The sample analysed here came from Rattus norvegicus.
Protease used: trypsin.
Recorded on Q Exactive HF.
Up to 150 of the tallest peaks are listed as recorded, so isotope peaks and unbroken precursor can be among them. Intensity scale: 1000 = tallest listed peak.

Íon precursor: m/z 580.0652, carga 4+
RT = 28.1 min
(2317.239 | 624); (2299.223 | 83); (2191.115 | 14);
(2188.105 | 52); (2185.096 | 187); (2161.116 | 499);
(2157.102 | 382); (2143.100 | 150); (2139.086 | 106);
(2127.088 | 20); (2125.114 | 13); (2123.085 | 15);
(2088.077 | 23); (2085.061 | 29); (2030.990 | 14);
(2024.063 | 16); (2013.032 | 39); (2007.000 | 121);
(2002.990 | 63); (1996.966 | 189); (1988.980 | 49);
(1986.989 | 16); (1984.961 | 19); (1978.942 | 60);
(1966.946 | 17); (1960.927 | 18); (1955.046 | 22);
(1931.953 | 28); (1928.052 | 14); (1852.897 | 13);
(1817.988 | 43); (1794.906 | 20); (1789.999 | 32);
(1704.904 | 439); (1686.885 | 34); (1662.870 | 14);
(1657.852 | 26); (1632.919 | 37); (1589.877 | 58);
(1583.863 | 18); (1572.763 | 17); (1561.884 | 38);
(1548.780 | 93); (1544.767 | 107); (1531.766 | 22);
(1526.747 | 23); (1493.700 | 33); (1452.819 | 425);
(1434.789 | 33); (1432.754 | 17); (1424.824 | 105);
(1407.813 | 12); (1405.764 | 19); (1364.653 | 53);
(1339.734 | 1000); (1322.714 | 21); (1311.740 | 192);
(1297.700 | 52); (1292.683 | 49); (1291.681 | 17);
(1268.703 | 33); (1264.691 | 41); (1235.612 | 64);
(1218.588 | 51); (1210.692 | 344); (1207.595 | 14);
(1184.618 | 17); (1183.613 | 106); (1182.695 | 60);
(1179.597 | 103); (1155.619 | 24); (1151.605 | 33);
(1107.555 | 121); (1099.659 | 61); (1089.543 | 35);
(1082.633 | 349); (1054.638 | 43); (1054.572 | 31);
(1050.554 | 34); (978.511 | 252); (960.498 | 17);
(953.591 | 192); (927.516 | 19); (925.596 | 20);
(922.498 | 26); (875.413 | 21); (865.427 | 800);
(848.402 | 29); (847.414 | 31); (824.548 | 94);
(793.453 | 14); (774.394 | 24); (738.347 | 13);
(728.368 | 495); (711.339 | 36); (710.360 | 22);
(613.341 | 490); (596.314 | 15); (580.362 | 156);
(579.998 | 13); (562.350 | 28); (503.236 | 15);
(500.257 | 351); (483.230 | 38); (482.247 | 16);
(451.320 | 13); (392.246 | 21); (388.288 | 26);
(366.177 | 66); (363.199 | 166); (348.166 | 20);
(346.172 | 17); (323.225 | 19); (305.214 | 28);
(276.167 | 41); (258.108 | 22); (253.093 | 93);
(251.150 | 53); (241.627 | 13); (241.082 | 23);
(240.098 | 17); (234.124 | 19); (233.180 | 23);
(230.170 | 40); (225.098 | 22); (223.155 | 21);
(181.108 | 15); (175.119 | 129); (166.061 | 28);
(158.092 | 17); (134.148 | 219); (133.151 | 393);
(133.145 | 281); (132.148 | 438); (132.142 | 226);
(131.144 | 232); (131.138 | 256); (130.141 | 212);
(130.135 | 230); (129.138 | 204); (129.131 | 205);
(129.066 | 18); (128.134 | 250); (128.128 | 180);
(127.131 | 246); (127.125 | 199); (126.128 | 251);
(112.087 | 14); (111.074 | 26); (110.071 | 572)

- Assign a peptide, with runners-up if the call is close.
  (tmtpro)-SK(tmtpro)EEQELHDIHSTR - 99%

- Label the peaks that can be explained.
  110.07 imm H, 111.07 imm H M+1, 112.09 imm R-NH3, 126.13 reporter, 127.13 reporter, 127.13 reporter, 128.13 reporter, 128.13 reporter, 129.13 reporter, 129.14 reporter, 130.14 reporter, 130.14 reporter, 131.14 reporter, 131.14 reporter, 132.14 reporter, 132.15 reporter, 133.15 reporter, 133.15 reporter, 134.15 reporter, 158.09 y1-NH3, 175.12 y1, 223.16 int(LH-CO), 225.10 int(HS), 240.10 int(EQ-H2O), 241.63 y4-H2O²⁺, 251.15 int(LH), 253.09 int(HD), 258.11 int(EQ), 276.17 y2, 305.21 cleaved tag, 346.17 y3-NH3, 363.20 y3, 366.18 int(LHD), 392.25 b1, 482.25 y4-H2O, 483.23 y4-NH3, 500.26 y4, 503.24 int(HDIH), 562.35 int(K(tmtpro)E), 596.31 y5-NH3, 613.34 y5, 710.36 y6-H2O, 711.34 y6-NH3, 728.37 y6, 738.35 y12-H2O²⁺, 824.55 b2, 847.41 y7-H2O, 848.40 y7-NH3, 865.43 y7, 925.60 a3, 953.59 b3, 960.50 y8-H2O, 978.51 y8, 1054.64 a4, 1082.63 b4, 1089.54 y9-H2O, 1107.56 y9, 1182.70 a5, 1210.69 b5, 1218.59 y10-NH3, 1235.61 y10, 1311.74 a6, 1322.71 b6-NH3, 1339.73 b6, 1364.65 y11, 1424.82 a7, 1452.82 b7, 1493.70 y12, 1561.88 a8, 1589.88 b8, 1686.89 b9-H2O, 1704.90 b9, 1790.00 a10, 1817.99 b10, 1955.05 b11, 2024.06 b12-H2O, 2125.11 b13-H2O, 2317.24 precursor

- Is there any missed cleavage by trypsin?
  Missed cleavages: 1; C-terminal to K2.